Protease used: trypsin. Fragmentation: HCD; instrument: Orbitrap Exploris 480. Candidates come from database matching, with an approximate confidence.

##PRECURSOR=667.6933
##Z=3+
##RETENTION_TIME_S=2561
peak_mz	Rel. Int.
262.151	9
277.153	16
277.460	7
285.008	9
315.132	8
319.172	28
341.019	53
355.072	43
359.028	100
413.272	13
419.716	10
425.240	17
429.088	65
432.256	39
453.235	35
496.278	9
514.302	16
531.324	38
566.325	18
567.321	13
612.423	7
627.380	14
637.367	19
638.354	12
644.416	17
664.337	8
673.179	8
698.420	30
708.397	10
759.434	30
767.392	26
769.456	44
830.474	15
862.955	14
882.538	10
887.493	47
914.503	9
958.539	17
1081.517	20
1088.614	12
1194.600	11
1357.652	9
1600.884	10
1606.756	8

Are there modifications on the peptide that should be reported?
No, there is none to report.

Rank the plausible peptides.
YLPGILDAAEAGADLVLGSR
Posterior probability: 0.99

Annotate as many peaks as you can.
y9 887.493 | y4 432.256 | y5 531.324 | y7 759.434 | y3 319.172 | y6 644.416 | y10 958.539 | b2 277.153 | y5-NH3 514.302 | y8 830.474 | y18 2+ 862.955 | y6-NH3 627.380 | b14 1357.652 | b9 914.503 | y2 262.151 | int PGILD 496.278 | y14-NH3 2+ 664.337 | int AGAD 315.132

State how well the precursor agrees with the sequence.
Calculated m/z: 667.6932; error: +0.1 ppm.

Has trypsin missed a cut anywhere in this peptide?
No, none.